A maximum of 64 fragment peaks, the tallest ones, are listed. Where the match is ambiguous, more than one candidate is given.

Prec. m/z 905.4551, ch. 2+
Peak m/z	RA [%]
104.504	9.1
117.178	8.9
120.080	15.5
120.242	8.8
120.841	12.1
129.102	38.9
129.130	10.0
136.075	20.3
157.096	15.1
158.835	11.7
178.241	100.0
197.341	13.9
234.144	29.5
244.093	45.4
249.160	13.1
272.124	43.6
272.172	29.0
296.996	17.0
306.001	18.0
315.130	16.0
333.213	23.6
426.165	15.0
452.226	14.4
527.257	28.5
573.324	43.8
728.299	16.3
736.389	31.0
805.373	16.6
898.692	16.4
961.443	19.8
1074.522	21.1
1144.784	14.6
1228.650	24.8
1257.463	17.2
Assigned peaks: y2 +SK 234.144 | y3 +V 333.213 | y5 +PE(+14.02) 573.324 | y6 +Y 736.389 | y10 1228.650 | b2 +GV 157.096 | b3 +D 272.124 | b8 961.443 | b9 +I 1074.522 | a2 129.102 | int DYF 426.165 | int FIEH 527.257 | immonium F 120.080 | immonium Y 136.075
Match: GVDYFIEHIYPE(+14.02)VSK
How sure: 90%
Molecular formula: C86H124N18O25
Precursor error: -1.6 ppm
Intensity explained: 48%
Cleavages seen: 8 of 14
Protein match: Dihydroorotate dehydrogenase (pyrD, A0A2G9IET6)
Position in protein: 77-91
Species: Prevotella intermedia
Neutral mass: 1808.896 Da
Stretches of unproven order: G1-V2, Y4-F5, I6-H8, P11-E12, S14-K15

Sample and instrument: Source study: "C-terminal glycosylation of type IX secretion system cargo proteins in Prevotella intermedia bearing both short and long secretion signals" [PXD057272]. Sample source (organism): Prevotella intermedia ATCC 25611 = DSM 20706. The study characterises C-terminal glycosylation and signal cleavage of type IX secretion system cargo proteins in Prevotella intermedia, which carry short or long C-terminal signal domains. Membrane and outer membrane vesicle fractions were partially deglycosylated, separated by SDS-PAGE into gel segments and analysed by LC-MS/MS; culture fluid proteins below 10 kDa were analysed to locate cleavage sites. Sample conditions: strain: ATCC 25611; medium: brain-heart infusion and tryptic soy broth with hemin, vitamin K and cysteine; time: 24 h growth. Digestion of the proteins employed trypsin. Acquired on Orbitrap Fusion Lumos.